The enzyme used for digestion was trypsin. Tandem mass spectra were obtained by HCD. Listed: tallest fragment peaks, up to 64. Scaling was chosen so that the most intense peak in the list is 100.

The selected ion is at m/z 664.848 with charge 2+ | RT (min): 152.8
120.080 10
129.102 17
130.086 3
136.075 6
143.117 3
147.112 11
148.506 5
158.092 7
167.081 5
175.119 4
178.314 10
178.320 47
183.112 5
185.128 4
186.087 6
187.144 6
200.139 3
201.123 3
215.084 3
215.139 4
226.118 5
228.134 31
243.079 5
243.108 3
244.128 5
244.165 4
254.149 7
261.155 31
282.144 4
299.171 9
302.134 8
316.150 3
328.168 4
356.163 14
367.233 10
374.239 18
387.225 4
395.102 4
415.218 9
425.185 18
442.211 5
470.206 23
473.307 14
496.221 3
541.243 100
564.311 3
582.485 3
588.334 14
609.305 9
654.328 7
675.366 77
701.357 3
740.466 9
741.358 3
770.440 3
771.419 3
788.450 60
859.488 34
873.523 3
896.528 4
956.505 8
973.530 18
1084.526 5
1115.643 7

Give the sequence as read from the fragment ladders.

Precursor neutral mass is 1327.681 Da (m/z 664.848, charge state 2+).

y series, C-terminal end first, starting from the mass of water plus a proton (19.018):
y1 147.112: +128.094 = K
y2 261.155: +114.043 = N
y3 374.239: +113.084 = L/I
y4 473.307: +99.068 = V
y5 588.334: +115.027 = D
y6 675.366: +87.032 = S
y7 788.450: +113.084 = L/I
y8 859.488: +71.038 = A
y9 973.530: +114.042 = N
From the final y ion to the whole peptide (MH+): 355.16 = residues not identified by this step

b ladder from the N-terminus, baseline proton = 1.007:
b ion 243.079: +242.072 = residues not identified by this step
b ion 356.163: +113.084 = L/I
b ion 470.206: +114.043 = N
b ion 541.243: +71.037 = A
b ion 654.328: +113.085 = L/I
b ion 741.358: +87.030 = S

Sequence with mass gaps: {242.072}LNALSDVLNK. Any L could be I.

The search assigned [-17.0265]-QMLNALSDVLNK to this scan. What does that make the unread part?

[-17.0265]-QM accounts for the 242.072 gap (calc. 242.073).
The peptide's calculated mass is 1327.681 Da.

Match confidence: 0.99
Peak annotations:
147.112	y1 +K
261.155	y2 +N
374.239	y3 +L
473.307	y4 +V
588.334	y5 +D
675.366	y6 +S
788.450	y7 +L
859.488	y8 +A
973.530	y9 +N
243.079	b2 +[-17.0265]-QM
356.163	b3 +L
470.206	b4 +N
541.243	b5 +A
654.328	b6 +L
741.358	b7 +S
129.102	y1-H2O
130.086	y1-NH3
244.128	y2-NH3
770.440	y7-H2O
771.419	y7-NH3
956.505	y9-NH3
215.084	a2
328.168	a3
442.211	a4
158.092	int(NA-CO)
183.112	int(LS-H2O)
185.128	int(AL)
186.087	int(NA)
200.139	int(LN-CO)
201.123	int(LS)
228.134	int(LN)
299.171	int(LNA)
302.134	int(SDV)
316.150	int(LSD)
415.218	int(LSDV)